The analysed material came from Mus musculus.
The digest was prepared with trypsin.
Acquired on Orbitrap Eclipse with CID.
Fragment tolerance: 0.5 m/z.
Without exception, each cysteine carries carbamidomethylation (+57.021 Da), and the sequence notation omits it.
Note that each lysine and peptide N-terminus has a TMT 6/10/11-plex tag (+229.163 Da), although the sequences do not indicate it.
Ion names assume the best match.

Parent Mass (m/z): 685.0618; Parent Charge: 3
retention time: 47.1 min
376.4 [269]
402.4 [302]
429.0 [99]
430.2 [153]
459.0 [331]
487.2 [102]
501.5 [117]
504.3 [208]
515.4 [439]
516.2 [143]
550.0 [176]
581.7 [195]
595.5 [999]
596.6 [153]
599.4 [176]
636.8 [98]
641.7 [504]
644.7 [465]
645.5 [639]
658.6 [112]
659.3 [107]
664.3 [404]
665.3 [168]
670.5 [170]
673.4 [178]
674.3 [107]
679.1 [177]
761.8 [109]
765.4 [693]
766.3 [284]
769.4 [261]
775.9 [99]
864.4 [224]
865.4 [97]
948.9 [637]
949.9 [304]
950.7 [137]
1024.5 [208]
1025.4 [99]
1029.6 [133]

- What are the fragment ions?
  504.3 (y2), 664.3 (y3), 765.4 (y4), 864.4 (y5), 1024.5 (y6), 402.4 (b3^2+), 459.0 (b4^2+), 1029.6 (b5), 515.4 (b5^2+), 595.5 (b6^2+), 644.7 (b7^2+), 775.9 (b9^2+), 679.1 (prec-18^3+), 665.3 (y3 13C), 766.3 (y4 13C), 865.4 (y5 13C), 1025.4 (y6 13C)

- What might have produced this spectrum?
  KSELLCVTCQK - very strong, 99%

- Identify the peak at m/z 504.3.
  That peak, m/z 504.3, is y2: the last 2 residues (QK), charge 1+.

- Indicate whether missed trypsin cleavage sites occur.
  Yes, 1; the enzyme did not cut after K1.